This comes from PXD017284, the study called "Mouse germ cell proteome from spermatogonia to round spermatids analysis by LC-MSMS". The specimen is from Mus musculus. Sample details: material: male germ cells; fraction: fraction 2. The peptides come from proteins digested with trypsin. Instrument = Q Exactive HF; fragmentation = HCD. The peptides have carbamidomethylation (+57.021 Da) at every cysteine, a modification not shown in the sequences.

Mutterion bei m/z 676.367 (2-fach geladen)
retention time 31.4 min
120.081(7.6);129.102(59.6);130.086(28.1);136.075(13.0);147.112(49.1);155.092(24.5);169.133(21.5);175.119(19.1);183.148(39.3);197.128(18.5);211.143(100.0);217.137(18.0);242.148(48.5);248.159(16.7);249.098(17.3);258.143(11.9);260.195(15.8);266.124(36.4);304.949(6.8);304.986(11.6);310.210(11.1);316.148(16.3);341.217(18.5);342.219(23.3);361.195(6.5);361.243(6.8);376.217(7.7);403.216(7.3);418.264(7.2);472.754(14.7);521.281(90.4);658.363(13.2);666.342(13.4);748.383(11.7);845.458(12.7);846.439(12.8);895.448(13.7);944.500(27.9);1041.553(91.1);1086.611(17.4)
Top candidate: HQLQVQAESALK
Certainty: near certain, 99%
PTMs: none
Molecular formula: C58H98N18O19
Calculated monoisotopic mass: 1350.7256 Da
Share of listed intensity explained: 27%
Bonds covered: 5 of 11
From protein: Early endosome antigen 1 (Eea1, Q8BL66)
Residues: 899-910
Residues whose order the peaks leave open: H1-Q2, L3-A7, S9-A10
Identified fragments: 129.102 is y1-H2O, 147.112 is y1, 266.124 is b2, 130.086 is y1-NH3, 341.217 is int(LQV), 1086.611 is y10, 249.098 is b2-NH3, 260.195 is y2, 403.216 is b7 2+, 418.264 is y4, 361.195 is b3-H2O